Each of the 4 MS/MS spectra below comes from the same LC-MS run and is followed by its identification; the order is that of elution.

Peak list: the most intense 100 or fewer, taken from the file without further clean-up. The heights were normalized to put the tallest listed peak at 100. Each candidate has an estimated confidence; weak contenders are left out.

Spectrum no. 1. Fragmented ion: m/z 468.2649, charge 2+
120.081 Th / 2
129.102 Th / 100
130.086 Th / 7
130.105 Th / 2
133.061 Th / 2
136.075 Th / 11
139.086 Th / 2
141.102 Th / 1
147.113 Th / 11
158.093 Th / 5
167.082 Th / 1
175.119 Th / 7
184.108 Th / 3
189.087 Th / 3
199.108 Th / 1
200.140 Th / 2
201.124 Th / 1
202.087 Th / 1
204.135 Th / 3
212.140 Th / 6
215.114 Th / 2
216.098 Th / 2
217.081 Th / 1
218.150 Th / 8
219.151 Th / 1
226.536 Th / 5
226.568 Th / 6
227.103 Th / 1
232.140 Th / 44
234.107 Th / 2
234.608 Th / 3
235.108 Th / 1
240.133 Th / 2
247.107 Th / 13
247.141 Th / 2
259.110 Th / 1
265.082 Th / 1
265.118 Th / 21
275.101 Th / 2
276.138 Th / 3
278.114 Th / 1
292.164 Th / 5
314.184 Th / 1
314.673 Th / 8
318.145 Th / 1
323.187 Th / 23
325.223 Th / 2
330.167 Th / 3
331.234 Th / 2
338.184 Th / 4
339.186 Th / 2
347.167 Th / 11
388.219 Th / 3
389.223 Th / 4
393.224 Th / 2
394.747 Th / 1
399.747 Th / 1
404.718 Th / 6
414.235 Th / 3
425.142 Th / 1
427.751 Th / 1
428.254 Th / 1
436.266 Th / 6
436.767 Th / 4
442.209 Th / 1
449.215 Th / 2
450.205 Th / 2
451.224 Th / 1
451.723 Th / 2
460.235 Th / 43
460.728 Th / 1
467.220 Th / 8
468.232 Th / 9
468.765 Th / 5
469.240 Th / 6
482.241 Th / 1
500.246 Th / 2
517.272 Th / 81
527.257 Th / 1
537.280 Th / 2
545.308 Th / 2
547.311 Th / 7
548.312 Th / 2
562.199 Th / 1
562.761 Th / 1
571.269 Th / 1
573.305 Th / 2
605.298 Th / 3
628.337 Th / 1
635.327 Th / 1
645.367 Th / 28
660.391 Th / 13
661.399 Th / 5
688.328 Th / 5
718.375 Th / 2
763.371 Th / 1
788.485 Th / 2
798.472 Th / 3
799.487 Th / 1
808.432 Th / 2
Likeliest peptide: M[+15.9949]KISEIAK
Est. probability: 90%
PTMs: oxidation on M1
Species: Fervidobacterium pennivorans
Labelled peaks: [(129.102, "y1-H2O"), (130.086, "y1-NH3"), (130.105, "y1-H2O iso1"), (147.113, "y1"), (200.140, "y2-H2O"), (201.124, "y2-NH3"), (212.140, "b2-CH4SO"), (218.150, "y2"), (219.151, "y2 iso1"), (259.110, "b2-NH3"), (276.138, "b2"), (325.223, "b3-CH4SO"), (331.234, "y3"), (389.223, "b3"), (394.747, "y7++"), (436.266, "p-CH4SO++"), (436.767, "p-CH4SO++ iso1"), (547.311, "y5"), (548.312, "y5 iso1"), (605.298, "b5"), (660.391, "y6"), (661.399, "y6 iso1"), (718.375, "b6"), (788.485, "y7")]

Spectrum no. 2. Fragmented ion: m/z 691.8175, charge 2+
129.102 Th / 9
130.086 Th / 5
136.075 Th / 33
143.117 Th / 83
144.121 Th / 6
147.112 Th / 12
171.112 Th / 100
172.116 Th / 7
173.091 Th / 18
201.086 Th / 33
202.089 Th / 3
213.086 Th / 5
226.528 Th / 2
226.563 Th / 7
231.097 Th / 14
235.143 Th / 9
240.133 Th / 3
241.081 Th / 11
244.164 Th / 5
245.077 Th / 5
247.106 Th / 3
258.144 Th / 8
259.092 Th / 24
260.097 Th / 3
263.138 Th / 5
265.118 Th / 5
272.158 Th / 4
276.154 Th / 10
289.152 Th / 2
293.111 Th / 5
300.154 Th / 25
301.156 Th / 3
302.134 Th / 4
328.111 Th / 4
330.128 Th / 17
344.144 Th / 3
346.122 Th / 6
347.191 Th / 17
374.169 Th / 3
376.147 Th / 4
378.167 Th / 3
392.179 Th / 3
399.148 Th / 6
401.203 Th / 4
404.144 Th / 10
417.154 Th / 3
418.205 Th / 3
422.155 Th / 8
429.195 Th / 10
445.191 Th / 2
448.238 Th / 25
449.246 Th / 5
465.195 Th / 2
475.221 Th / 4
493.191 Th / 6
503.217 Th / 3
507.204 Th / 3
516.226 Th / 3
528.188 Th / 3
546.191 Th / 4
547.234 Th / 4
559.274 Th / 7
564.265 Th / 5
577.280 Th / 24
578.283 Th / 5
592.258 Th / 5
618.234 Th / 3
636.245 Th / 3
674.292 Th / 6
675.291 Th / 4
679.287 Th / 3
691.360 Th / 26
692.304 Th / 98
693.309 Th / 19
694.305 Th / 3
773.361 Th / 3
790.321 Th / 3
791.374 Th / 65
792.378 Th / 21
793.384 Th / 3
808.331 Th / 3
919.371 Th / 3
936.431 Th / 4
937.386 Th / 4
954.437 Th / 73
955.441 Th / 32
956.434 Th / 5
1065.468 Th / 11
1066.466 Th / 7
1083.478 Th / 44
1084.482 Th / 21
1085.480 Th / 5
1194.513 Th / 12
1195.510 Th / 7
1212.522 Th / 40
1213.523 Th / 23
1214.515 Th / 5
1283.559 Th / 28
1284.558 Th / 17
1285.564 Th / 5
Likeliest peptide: VAEEYVDETAEK
Est. probability: 99%
PTMs: none
Species: Fervidobacterium pennivorans
Labelled peaks: [(129.102, "y1-H2O"), (130.086, "y1-NH3"), (136.075, "Imm-Y"), (143.117, "a2"), (144.121, "a2 iso1"), (147.112, "y1"), (171.112, "b2"), (172.116, "b2 iso1"), (173.091, "internal TA"), (201.086, "internal AE"), (202.089, "internal AE iso1"), (213.086, "internal ET-H2O"), (231.097, "internal ET"), (235.143, "internal YV-CO"), (241.081, "internal EE-H2O"), (245.077, "internal DE"), (258.144, "y2-H2O"), (259.092, "internal EE"), (260.097, "internal EE iso1"), (263.138, "internal YV"), (265.118, "internal EY-CO"), (272.158, "a3"), (276.154, "y2"), (293.111, "internal EY"), (300.154, "b3"), (301.156, "b3 iso1"), (302.134, "internal ETA"), (328.111, "internal DET-H2O"), (330.128, "internal AEE"), (344.144, "internal VDE"), (346.122, "internal DET"), (347.191, "y3"), (374.169, "internal EYV-H2O"), (392.179, "internal EYV"), (401.203, "a4"), (404.144, "internal EEY-H2O"), (422.155, "internal EEY"), (429.195, "b4"), (445.191, "internal VDET"), (448.238, "y4"), (449.246, "y4 iso1"), (493.191, "internal AEEY"), (507.204, "internal EYVD"), (559.274, "y5-H2O"), (564.265, "a5"), (577.280, "y5"), (578.283, "y5 iso1"), (592.258, "b5"), (674.292, "y6-H2O"), (675.291, "y6-H2O iso1"), (773.361, "y7-H2O"), (791.374, "y7"), (792.378, "y7 iso1"), (793.384, "y7 iso2"), (936.431, "y8-H2O"), (954.437, "y8"), (955.441, "y8 iso1"), (1065.468, "y9-H2O"), (1066.466, "y9-H2O iso1"), (1083.478, "y9"), (1084.482, "y9 iso1"), (1085.480, "y9 iso2"), (1194.513, "y10-H2O"), (1195.510, "y10-H2O iso1"), (1212.522, "y10"), (1213.523, "y10 iso1"), (1283.559, "y11"), (1284.558, "y11 iso1"), (1285.564, "y11 iso2")]

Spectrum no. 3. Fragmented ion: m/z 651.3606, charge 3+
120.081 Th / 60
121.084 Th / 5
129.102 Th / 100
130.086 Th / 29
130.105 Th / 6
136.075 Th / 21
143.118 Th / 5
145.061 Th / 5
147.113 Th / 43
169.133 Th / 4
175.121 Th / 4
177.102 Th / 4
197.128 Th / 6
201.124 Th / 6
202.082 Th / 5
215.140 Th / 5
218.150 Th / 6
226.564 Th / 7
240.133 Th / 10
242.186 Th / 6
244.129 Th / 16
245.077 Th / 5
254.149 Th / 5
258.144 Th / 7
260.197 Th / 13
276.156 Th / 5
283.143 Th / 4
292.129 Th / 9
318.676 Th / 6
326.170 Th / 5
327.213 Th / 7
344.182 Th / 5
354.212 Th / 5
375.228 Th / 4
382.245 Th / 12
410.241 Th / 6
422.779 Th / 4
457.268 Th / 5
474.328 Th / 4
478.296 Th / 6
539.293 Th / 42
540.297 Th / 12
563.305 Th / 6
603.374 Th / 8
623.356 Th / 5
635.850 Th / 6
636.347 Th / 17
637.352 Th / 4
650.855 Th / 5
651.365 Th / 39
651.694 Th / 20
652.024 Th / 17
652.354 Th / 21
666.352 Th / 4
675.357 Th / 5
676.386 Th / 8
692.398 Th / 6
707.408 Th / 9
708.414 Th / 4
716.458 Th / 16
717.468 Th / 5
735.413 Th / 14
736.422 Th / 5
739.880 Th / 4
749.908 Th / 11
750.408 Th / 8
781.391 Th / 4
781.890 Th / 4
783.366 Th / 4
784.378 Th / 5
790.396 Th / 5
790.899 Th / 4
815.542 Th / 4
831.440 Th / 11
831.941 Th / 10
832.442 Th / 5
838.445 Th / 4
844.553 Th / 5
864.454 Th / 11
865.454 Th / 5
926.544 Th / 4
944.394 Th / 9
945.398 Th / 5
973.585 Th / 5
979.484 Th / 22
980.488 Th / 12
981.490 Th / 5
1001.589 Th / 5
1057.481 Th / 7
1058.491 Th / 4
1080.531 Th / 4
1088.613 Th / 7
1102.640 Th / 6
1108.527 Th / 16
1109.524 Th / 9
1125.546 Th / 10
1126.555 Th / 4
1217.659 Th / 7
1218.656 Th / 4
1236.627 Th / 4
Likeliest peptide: GIRPDPVEDEKIETLLK
Est. probability: 99%
PTMs: none
Species: Fervidobacterium pennivorans
Labelled peaks: [(129.102, "y1-H2O"), (130.086, "y1-NH3"), (130.105, "y1-H2O iso1"), (143.118, "a2"), (147.113, "y1"), (242.186, "y2-H2O"), (260.197, "y2"), (318.676, "b6++"), (326.170, "internal PVE"), (327.213, "b3"), (344.182, "internal IET"), (422.779, "y7++"), (457.268, "internal IETL"), (474.328, "y4"), (478.296, "y8-H2O++"), (539.293, "b5"), (540.297, "b5 iso1"), (603.374, "y5"), (636.347, "b6"), (637.352, "b6 iso1"), (651.365, "p+++"), (651.694, "p+++ iso1"), (652.024, "p+++ iso2"), (652.354, "p+++ iso3"), (666.352, "b12-H2O++"), (675.357, "b12++"), (707.408, "y12++"), (716.458, "y6"), (735.413, "b7"), (736.422, "b7 iso1"), (739.880, "b13++"), (781.391, "b14-H2O++"), (781.890, "b14-H2O++ iso1"), (790.396, "b14++"), (790.899, "b14++ iso1"), (844.553, "y7"), (864.454, "b8"), (865.454, "b8 iso1"), (973.585, "y8"), (979.484, "b9"), (980.488, "b9 iso1"), (981.490, "b9 iso2"), (1080.531, "a10"), (1088.613, "y9"), (1108.527, "b10"), (1109.524, "b10 iso1"), (1217.659, "y10"), (1218.656, "y10 iso1"), (1236.627, "b11")]

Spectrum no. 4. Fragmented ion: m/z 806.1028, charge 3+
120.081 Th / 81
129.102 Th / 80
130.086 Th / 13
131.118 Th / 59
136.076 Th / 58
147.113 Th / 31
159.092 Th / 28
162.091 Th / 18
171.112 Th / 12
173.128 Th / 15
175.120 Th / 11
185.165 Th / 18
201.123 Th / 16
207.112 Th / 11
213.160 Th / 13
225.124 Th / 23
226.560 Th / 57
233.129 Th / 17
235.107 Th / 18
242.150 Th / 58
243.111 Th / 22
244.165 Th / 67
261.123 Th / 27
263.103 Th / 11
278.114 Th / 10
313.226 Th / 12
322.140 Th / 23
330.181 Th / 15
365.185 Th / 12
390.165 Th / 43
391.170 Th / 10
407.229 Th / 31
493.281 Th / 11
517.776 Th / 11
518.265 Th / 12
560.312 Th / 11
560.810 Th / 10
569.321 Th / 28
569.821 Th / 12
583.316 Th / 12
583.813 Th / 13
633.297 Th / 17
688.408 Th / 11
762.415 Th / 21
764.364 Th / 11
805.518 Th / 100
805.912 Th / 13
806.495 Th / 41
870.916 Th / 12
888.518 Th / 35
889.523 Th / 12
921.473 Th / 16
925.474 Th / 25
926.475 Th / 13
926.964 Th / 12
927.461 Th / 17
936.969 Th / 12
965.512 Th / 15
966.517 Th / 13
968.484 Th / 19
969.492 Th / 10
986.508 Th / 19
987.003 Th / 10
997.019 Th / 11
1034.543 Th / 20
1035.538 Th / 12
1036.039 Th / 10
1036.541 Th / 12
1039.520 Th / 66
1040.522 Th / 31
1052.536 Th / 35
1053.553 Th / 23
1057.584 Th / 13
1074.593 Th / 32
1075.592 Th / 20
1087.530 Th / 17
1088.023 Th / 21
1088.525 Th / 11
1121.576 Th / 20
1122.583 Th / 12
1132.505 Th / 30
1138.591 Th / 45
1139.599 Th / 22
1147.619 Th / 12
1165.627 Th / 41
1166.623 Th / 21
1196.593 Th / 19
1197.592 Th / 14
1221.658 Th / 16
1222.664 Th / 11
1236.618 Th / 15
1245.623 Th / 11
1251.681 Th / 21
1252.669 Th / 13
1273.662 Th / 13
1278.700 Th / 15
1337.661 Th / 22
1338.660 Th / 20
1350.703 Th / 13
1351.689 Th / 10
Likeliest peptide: KAIKDFFDSILVNYNQLYPK
Est. probability: 99%
PTMs: none
Species: Fervidobacterium pennivorans
Labelled peaks: [(120.081, "Imm-F"), (129.102, "y1-H2O"), (130.086, "y1-NH3"), (136.076, "Imm-Y"), (147.113, "y1"), (244.165, "y2"), (313.226, "b3"), (407.229, "y3"), (518.265, "b9-NH3++"), (583.316, "b10++"), (583.813, "b10++ iso1"), (762.415, "y6"), (925.474, "y7"), (926.475, "y7 iso1"), (965.512, "b8"), (966.517, "b8 iso1"), (997.019, "b17-NH3++"), (1039.520, "y8"), (1040.522, "y8 iso1"), (1052.536, "b9"), (1138.591, "y9"), (1139.599, "y9 iso1"), (1147.619, "b10-H2O"), (1165.627, "b10"), (1166.623, "b10 iso1"), (1251.681, "y10"), (1278.700, "b11")]
Likely also present: LQTGYLDTWTDSLDEALKM[+15.9949]AK, charge 3, m/z 805.73; its peaks: b2 242.150, y3 365.185, y4 493.281, y8 921.473, y11 1236.618, y12 1337.661

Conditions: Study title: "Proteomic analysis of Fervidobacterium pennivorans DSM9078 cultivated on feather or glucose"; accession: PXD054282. Source organism: Fervidobacterium pennivorans DSM 9078. Conditions of this sample: strain: DSM 9078; genome: CP003260. Protease: trypsin. These spectra were measured on Orbitrap Exploris 480.